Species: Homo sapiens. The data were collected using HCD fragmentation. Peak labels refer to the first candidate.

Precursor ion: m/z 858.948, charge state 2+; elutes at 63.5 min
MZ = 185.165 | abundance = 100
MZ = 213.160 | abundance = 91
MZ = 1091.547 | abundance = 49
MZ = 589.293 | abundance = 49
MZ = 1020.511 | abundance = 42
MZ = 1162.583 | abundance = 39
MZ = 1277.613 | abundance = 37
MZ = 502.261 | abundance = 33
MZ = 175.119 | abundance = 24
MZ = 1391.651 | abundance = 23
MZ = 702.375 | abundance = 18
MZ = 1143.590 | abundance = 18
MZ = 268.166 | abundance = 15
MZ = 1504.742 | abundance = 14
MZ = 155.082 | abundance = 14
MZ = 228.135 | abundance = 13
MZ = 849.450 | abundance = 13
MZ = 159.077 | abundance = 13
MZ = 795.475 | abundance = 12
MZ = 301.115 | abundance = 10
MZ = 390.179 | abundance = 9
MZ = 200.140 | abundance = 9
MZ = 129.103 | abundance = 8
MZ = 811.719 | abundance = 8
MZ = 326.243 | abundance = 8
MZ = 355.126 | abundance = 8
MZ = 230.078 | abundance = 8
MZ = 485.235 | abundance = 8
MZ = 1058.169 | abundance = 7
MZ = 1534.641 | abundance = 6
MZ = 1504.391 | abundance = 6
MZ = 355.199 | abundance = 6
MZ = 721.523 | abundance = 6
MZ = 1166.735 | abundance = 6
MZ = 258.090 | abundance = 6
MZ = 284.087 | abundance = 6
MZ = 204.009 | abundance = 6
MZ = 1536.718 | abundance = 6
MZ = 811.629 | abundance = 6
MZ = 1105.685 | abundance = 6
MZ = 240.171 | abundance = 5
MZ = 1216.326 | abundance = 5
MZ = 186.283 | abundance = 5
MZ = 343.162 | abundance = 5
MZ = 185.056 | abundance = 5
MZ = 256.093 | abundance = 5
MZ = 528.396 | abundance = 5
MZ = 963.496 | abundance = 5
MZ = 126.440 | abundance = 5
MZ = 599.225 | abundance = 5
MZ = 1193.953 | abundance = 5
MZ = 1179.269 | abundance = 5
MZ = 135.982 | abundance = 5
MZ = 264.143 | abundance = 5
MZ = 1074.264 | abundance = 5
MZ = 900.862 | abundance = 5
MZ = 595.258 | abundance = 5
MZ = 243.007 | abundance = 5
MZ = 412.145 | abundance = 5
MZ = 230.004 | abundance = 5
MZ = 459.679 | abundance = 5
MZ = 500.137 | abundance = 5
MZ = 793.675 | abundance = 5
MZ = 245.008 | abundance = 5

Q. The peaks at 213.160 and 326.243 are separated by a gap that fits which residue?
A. The spacing comes out at 113.083. That corresponds to leucine or isoleucine (L/I), residue mass 113.084.

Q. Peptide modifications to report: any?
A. Yes, report deamidation on N5.

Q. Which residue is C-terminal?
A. That is arginine (R).

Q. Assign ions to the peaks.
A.
ion	m/z
y(1)	175.119
a(2)	185.165
int. IN-CO	200.140
b(2)	213.160
int. IN	228.135
int. NN(deam)	230.078
int. NN(deam)A	301.115
b(3)	326.243
int. INN(deam)	343.162
int. AGNF	390.179
y(4)-NH3	485.235
y(4)	502.261
y(5)	589.293
y(6)	702.375
y(7)	849.450
y(8)	963.496
y(9)	1020.511
y(10)	1091.547
y(11)	1162.583
y(12)	1277.613
y(13)	1391.651
y(14)	1504.742

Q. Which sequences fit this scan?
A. IVINN(deam)AAGNFISPTER
Confidence: confident
Competing matches: n/a

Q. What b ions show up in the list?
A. b2 and b3.

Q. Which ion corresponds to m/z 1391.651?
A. The identity of the m/z 1391.651 peak is y(13): the last 13 residues (NNAAGNFISPTER), charge 1+.